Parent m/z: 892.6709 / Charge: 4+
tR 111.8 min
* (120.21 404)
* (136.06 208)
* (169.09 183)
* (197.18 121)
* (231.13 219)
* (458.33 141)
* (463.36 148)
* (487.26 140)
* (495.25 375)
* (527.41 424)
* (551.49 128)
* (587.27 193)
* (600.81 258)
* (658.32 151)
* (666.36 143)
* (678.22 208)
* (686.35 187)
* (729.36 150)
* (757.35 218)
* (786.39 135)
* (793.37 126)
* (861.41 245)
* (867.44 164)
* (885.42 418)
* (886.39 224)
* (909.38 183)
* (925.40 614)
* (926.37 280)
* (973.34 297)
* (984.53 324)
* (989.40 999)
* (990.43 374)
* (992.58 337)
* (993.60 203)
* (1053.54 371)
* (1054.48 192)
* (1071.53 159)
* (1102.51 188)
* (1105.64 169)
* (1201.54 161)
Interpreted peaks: 120.21 [imm F], 136.06 [imm Y], 458.33 [b5], 495.25 [y10++], 587.27 [b6], 658.32 [a7], 666.36 [b14++], 678.22 [y7], 686.35 [b7], 729.36 [a8], 757.35 [b8], 786.39 [a9], 793.37 [y8], 867.44 [b10-H2O or b18++], 885.42 [b10], 886.39 [b10 iso1], 984.53 [b11], 989.40 [y10], 990.43 [y10 iso1], 1053.54 [b12-H2O], 1054.48 [b12-H2O iso1], 1071.53 [b12], 1102.51 [y11], 1201.54 [y12]
Peptide: VGTAEEVAGAVSFLASEDASYIAGAVIPVDGGM[Oxidation]GM[Oxidation]GH (prob. 0.90)
Mods: oxidation on M33 and oxidation on M35; Elemental formula: C153H239N39O55S2; Monoisotopic mass: 3566.6545 Da; Precursor mass error: -0.0 ppm; Explained intensity: 61%; Cleavages seen: 13 of 36; Source protein: 3-oxoacyl-[acyl-carrier-protein] reductase MabA (mabA, P71534); Protein positions: 219-255; Organism: Mycolicibacterium smegmatis; Observed mass: 3566.654 Da

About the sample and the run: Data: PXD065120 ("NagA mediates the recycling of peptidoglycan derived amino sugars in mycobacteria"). The sample was sourced from Mycolicibacterium smegmatis. Conditions of this sample: material: whole cells; medium: Middlebrook 7H9; time: mid-exponential phase (OD600 0.8); genotype: nagA deletion mutant. Proteolysis was carried out with trypsin. Source instrument: Orbitrap Fusion. Fragment masses are of low resolution, good to about 0.5 m/z.